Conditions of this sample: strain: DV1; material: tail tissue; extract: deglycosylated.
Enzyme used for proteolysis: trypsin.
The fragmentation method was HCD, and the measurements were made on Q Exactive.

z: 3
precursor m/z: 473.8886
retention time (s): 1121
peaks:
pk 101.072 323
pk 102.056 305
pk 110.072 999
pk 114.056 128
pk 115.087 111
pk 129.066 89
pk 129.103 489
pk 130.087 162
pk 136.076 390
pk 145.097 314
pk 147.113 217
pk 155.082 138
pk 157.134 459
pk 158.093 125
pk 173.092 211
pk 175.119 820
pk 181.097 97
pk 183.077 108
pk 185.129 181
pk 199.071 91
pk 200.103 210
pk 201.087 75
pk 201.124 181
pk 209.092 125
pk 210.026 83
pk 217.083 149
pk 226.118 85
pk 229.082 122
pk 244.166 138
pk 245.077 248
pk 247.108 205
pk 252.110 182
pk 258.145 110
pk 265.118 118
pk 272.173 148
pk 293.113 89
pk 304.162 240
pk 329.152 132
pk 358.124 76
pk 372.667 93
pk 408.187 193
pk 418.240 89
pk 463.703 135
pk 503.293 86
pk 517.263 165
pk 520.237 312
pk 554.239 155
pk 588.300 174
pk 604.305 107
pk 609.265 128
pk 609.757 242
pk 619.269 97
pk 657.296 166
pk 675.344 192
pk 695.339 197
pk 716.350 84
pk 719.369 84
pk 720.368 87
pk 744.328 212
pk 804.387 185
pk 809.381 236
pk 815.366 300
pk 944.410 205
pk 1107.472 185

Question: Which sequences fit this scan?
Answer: LAQYEASHSEER
Confidence: confident, 99%

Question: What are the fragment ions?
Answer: immonium Q (101.07), immonium E (102.06), immonium H (110.07), immonium Y (136.08), a2+ (157.13), y1-NH3+ (158.09), int(EA-CO) (173.09), y1+ (175.12), int(EA-H2O) (183.08), b2+ (185.13), int(SE-H2O) (199.07), int(AQ) (200.10), int(EA) (201.09), int(SE) (217.08), y4-NH3++ (252.11), int(YE-CO) (265.12), int(YE) (293.11), y2+ (304.16), y5++ (329.15), y6++ (372.67), y7++ (408.19), y8-H2O++ (463.70), y4+ (520.24), y9++ (554.24), y10-H2O++ (609.27), y10-NH3++ (609.76), y5+ (657.30), y6+ (744.33), y7+ (815.37), y8+ (944.41), y9+ (1107.47)

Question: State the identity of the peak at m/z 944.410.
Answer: m/z 944.410 corresponds to y8+, i.e. the last 8 residues (EASHSEER), charge 1+.

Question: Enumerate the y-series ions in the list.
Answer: y1, y2, y4, y5, y6, y7, y8 and y9.

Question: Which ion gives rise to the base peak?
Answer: m/z 110.072 corresponds to immonium H, i.e. the immonium ion of histidine.

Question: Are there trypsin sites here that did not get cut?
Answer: There are none.